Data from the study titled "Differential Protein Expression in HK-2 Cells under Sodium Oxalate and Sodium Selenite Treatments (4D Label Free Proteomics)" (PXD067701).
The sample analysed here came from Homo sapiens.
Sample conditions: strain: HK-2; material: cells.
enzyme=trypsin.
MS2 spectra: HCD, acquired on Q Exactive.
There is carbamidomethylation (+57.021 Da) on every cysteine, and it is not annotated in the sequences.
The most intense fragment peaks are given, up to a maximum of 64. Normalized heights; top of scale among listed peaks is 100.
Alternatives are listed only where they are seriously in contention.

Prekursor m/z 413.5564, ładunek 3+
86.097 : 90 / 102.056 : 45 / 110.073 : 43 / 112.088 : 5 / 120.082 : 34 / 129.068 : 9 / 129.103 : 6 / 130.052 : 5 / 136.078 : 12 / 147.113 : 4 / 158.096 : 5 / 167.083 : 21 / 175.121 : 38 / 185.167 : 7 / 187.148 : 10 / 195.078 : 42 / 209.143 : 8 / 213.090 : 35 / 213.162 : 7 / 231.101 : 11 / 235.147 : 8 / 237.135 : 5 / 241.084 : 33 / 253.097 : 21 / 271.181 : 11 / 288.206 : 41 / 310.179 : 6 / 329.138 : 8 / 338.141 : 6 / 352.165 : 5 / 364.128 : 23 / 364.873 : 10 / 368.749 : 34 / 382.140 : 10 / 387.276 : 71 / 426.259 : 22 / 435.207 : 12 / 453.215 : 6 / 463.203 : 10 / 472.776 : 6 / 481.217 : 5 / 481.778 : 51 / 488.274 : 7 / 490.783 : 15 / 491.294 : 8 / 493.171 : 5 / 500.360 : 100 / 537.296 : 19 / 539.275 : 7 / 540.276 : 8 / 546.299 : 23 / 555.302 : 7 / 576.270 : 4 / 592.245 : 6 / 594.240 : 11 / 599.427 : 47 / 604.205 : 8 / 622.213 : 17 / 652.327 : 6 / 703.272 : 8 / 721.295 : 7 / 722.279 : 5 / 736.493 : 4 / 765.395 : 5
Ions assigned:
500.360	y_4
86.097	immonium L/I
387.276	y_3
481.778	y_8-H2O^2
599.427	y_5
102.056	a_1
110.073	immonium H
288.206	y_2
175.121	y_1
368.749	y_6^2
241.084	b_2-H2O
546.299	y_9-H2O^2
364.128	internal-EDH-H2O
426.259	y_7^2
253.097	internal-DH
622.213	b_5-H2O
490.783	y_8^2
271.181	y_2-NH3
231.101	a_2
382.140	internal-EDH
209.143	internal-HV-CO
213.162	internal-VL
555.302	y_9^2
185.167	internal-VL-CO
721.295	b_6-H2O
352.165	internal-DHV
237.135	internal-HV
158.096	y_1-NH3
112.088	immonium R-NH3
736.493	y_6
Top candidate: EEEDHVLVLR
Est. probability: 0.99
Modifications: none
Chemical formula: C53H87N15O19
Calculated monoisotopic mass: 1237.6303 Da
Error: +13.8 ppm
Intensity explained: 69%
Bonds covered: 9 of 9
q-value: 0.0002
Protein match: Protein disulfide-isomerase (P4HB, P07237)
Residues: 21-30
Organism: Homo sapiens
Measured neutral mass: 1237.647 Da
Specificity: one end was not made by the enzyme
Stretches of unproven order: none